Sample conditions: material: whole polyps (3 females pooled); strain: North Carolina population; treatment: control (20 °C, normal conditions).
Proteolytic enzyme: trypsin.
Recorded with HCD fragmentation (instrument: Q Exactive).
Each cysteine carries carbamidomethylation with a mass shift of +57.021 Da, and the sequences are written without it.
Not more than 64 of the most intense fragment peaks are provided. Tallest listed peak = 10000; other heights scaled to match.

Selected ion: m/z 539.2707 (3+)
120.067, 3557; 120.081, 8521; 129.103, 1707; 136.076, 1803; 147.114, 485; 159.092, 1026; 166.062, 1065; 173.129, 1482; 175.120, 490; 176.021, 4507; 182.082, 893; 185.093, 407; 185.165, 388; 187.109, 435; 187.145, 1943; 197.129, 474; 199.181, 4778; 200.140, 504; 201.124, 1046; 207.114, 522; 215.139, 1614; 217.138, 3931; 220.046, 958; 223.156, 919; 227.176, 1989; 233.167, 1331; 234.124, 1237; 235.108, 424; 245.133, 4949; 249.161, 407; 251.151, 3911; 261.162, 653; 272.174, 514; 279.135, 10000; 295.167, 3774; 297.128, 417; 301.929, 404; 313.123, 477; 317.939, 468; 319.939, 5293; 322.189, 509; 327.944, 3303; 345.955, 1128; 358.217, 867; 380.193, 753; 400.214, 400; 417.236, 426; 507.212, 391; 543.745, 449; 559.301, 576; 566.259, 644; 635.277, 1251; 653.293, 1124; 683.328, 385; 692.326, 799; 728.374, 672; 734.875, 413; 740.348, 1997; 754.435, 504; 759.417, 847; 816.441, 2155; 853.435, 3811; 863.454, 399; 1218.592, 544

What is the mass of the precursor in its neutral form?
The expression (m/z − 1.00728) × 3 evaluates to 1614.790 Da.

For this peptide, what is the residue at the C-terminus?
Threonine (T).

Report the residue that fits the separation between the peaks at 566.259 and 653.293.
The difference is 87.034, which corresponds to serine (S), residue mass 87.032.

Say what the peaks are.
120.07 -> y(1), 417.24 -> y(4), 759.42 -> y(6), 816.44 -> y(7), 683.33 -> y(12)(2+), 251.15 -> b(2), 380.19 -> b(3), 566.26 -> b(5), 653.29 -> b(6), 692.33 -> b(12)(2+), 215.14 -> y(2)-H2O, 400.21 -> y(7)-NH3(2+), 1218.59 -> y(11)-H2O, 635.28 -> b(6)-H2O, 223.16 -> a(2), 120.08 -> imm. F, 159.09 -> imm. W

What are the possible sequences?
LHEDASFGWRPSLT 99%

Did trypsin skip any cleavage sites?
No, none.

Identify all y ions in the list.
y1, y4, y6, y7 and y12.

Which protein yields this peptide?
Laminin subunit gamma-1 (NEMVEDRAFT_v1g119462, A7SIF3), residues 605 to 618.

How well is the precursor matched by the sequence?
That is an error of +6.9 ppm, since the calculated m/z is 539.2670.